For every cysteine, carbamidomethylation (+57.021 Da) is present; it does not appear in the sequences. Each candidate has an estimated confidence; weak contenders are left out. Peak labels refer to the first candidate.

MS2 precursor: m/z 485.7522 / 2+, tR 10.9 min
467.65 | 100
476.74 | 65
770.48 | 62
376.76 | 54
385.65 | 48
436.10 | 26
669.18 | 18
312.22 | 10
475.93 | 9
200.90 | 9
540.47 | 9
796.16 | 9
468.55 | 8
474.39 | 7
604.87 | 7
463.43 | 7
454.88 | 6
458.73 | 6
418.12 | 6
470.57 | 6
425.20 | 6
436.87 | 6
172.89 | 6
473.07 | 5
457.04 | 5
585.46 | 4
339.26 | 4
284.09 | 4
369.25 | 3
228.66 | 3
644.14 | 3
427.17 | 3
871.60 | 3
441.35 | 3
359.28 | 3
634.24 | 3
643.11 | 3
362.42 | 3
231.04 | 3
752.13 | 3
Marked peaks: precursor-H2O++ at 476.74 | y6+ at 770.48 | y6-H2O++ at 376.76 | y6++ at 385.65 | y7++ at 436.10 | y5+ at 669.18 | y2+ at 312.22 | b2+ at 200.90 | y4+ at 540.47 | b7+ at 796.16 | y3+ at 425.20 | b3-H2O+ at 284.09
Top candidate: VTTEDLHR (99%)
PTMs: none
Formula: C40H67N13O15
Calculated monoisotopic mass: 969.4880 Da
Mass error: +1.9 ppm
Share of listed intensity explained: 58%
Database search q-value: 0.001
Source protein: Peptidase M16 domain protein (Amuc_1312, B2URQ1)
Taxon: Akkermansia muciniphila
Order taken from the database: none

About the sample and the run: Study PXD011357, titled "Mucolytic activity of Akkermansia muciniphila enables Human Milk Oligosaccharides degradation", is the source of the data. This one is from Akkermansia muciniphila ATCC BAA-835. The sample: strain: Muc T (ATCC BAA-835); material: cells; genotype: wild type; medium: basal medium with 0.5% purified mucin; time: 15 h. The sample was digested using trypsin. The spectra come from LTQ Orbitrap, and fragmentation was by CID. Fragments were measured at unit resolution, so match them within 0.5 m/z.